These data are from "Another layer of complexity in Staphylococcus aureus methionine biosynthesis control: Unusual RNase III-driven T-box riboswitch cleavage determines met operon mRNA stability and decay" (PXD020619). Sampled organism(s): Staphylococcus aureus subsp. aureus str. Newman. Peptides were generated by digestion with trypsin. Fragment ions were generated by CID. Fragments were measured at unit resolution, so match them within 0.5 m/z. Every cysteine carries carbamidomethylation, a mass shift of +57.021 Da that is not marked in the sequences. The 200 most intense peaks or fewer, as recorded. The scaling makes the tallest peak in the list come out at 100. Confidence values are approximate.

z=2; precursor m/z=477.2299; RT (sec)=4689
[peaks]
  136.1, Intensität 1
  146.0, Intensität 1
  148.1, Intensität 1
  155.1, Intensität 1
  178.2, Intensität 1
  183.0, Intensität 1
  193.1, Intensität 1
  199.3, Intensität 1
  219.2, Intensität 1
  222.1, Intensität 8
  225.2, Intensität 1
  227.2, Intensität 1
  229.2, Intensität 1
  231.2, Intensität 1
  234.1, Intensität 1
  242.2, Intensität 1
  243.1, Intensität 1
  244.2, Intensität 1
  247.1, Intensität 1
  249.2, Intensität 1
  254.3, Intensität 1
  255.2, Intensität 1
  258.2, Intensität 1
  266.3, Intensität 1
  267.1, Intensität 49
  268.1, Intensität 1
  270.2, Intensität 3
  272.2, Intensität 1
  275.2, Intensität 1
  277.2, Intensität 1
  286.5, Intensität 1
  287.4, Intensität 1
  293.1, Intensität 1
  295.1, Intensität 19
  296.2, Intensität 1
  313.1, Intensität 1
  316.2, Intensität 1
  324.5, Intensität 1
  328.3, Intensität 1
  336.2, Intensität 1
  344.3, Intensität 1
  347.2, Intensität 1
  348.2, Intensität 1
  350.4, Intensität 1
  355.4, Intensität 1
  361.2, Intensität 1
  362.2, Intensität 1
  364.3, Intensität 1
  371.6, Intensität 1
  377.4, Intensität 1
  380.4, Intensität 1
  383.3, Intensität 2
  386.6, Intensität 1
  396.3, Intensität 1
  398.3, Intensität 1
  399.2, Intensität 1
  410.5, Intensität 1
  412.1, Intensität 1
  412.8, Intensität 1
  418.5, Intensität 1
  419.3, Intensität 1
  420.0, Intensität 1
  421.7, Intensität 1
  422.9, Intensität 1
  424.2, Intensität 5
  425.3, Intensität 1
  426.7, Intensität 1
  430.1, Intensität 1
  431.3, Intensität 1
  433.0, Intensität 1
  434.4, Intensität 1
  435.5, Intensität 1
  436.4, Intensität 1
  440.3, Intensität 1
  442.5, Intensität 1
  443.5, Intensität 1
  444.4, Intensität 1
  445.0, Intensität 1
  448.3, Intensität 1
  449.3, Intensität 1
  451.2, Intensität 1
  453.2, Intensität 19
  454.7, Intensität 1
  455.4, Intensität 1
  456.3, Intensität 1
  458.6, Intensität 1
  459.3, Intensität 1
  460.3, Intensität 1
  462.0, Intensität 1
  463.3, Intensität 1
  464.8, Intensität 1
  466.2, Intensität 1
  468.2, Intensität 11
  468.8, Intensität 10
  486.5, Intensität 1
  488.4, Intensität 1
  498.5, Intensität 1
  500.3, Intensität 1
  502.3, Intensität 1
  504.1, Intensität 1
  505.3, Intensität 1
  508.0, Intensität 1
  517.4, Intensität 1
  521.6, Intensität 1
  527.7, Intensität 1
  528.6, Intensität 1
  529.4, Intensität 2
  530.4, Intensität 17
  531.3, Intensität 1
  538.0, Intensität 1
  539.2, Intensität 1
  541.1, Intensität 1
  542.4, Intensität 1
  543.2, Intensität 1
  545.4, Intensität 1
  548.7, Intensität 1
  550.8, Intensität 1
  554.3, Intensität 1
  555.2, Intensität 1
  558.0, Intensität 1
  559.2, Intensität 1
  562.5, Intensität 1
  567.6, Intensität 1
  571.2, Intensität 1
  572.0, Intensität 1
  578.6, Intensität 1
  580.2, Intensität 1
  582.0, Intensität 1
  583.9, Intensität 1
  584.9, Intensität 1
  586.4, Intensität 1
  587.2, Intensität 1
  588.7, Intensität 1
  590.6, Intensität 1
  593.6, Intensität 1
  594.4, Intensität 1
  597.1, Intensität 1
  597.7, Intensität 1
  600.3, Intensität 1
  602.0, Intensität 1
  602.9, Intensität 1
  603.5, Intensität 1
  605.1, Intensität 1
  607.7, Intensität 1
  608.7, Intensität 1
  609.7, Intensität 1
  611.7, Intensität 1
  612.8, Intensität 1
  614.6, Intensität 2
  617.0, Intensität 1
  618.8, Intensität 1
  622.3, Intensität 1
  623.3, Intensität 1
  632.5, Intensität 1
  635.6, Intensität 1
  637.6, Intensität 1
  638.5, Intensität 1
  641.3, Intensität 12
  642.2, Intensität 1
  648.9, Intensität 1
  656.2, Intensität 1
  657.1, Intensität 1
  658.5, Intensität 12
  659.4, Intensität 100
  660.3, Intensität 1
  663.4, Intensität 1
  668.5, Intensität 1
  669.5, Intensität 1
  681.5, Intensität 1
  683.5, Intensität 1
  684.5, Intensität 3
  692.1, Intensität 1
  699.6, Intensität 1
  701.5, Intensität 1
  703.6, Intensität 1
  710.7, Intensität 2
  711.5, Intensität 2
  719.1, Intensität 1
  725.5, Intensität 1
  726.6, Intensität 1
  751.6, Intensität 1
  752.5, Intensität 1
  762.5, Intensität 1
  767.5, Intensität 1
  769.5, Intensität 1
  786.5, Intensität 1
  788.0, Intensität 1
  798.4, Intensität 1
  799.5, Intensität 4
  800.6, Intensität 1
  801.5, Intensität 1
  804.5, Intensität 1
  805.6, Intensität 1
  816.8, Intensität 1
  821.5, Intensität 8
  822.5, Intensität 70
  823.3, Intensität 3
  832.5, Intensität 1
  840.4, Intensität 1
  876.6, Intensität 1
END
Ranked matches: {"MYEFLDK(+8.01)": "almost certain"}
Formula: C38[13C]6H64N6[15N]2O13S | Mass error: -0.3 ppm | Backbone bonds with an ion: 6 of 6 | Source protein: Large ribosomal subunit protein uL5 (rplE, A6QJ80) | Organism: Staphylococcus aureus | Neutral mass: 952.445 Da | Order not shown by the fragments: none
Peak labels: a2 (267.1); y2 (270.2); b2 (295.1); y3 (383.3); b3 (424.2); b3 isotope (425.3); precursor-18^2 (468.2); y4 (530.4); y4 isotope (531.3); y5-18 (641.3); y5-18 isotope (642.2); y5 (659.4); y5 isotope (660.3); b5 (684.5); b6 (799.5); b6 isotope (800.6); y6 (822.5); y6 isotope (823.3)